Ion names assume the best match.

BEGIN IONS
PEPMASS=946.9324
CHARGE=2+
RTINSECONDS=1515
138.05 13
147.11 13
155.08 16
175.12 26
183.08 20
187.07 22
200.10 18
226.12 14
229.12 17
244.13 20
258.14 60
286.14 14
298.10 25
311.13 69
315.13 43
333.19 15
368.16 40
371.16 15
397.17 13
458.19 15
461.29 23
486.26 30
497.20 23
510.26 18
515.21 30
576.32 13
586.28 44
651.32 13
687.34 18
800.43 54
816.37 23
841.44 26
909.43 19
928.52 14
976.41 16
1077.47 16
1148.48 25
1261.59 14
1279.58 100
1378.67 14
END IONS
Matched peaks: y8 (909.43); y12 (1279.58); y13 +V (1378.67); b5 (515.21); y12-H2O (1261.59); b2-H2O (183.08); b3-H2O (311.13); b4-H2O (368.16); b5-H2O (497.20); int(GEV) (286.14); int(QGE) (315.13); int(PASD) (371.16); int(PASDS) (458.19); int(PASDSK) (586.28)
Peptide: EAQGEVPASDSKTEC[Carbamidomethyl]TAL, 60%; alternatively none of these, 40%
Observed mass: 1891.850 Da

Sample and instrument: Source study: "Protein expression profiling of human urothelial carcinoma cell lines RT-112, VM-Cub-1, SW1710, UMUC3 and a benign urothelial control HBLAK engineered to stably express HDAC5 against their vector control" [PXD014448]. The specimen is from Homo sapiens. Cells lysed in urea/thiourea/CHAPS buffer, proteins stacked in acrylamide gel, in-gel trypsin digestion; label-free LC-MS on Ultimate 3000 RSLC with 2 h gradient and Q Exactive Plus, data-dependent top10; MaxQuant LFQ. Sample conditions: strain: SW1710; material: cultured cells; genotype: empty vector control; health: urothelial carcinoma; medium: DMEM GlutaMAX with 10% fetal calf serum. Enzyme used for proteolysis: trypsin. The data were collected using HCD fragmentation.